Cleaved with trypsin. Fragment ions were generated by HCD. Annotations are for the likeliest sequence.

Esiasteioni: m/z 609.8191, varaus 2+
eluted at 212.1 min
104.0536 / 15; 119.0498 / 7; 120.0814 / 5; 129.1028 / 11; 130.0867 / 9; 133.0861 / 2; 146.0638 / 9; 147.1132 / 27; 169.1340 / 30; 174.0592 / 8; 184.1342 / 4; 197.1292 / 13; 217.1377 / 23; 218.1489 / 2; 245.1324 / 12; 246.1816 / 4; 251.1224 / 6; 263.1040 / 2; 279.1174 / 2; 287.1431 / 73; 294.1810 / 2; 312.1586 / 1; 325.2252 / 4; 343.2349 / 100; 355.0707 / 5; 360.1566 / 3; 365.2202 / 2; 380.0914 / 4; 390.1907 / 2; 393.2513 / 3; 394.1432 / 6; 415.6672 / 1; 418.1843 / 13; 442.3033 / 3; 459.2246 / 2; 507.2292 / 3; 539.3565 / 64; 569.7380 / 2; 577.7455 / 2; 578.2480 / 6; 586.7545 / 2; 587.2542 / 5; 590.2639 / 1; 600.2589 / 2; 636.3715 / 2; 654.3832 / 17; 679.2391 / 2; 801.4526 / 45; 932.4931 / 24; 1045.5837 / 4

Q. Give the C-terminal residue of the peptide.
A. Lysine, symbol K.

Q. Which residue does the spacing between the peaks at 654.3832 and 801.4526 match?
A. The observed gap, 147.0694, agrees with the residue mass of phenylalanine (F), 147.0684.

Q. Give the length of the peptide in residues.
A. Number of residues: 10.

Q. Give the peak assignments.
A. 147.1132 = y1, 246.1816 = y2, 343.2349 = y3, 442.3033 = y4, 539.3565 = y5, 654.3832 = y6, 801.4526 = y7, 932.4931 = y8, 1045.5837 = y9, 174.0592 = b1, 287.1431 = b2, 418.1843 = b3, 129.1028 = y1-H2O, 130.0867 = y1-NH3, 325.2252 = y3-H2O, 636.3715 = y6-H2O, 146.0638 = a1, 390.1907 = a3, 169.1340 = internal-PV-CO, 197.1292 = internal-PV, 217.1377 = internal-LM-CO, 245.1324 = internal-LM, 251.1224 = internal-MF-CO, 263.1040 = internal-FD, 279.1174 = internal-MF, 294.1810 = internal-PVP, 312.1586 = internal-DPV, 360.1566 = internal-FDP, 393.2513 = internal-PVPV, 394.1432 = internal-MFD, 459.2246 = internal-FDPV, 507.2292 = internal-LMFD, 104.0536 = imm M, 120.0814 = imm F

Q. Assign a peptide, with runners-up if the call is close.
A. [Acetyl]-MLMFDPVPVK
Certainty: 0.99

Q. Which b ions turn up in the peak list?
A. b1, b2 and b3.

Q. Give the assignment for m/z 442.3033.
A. The peak at m/z 442.3033 is y4: the last 4 residues (VPVK), charge 1+.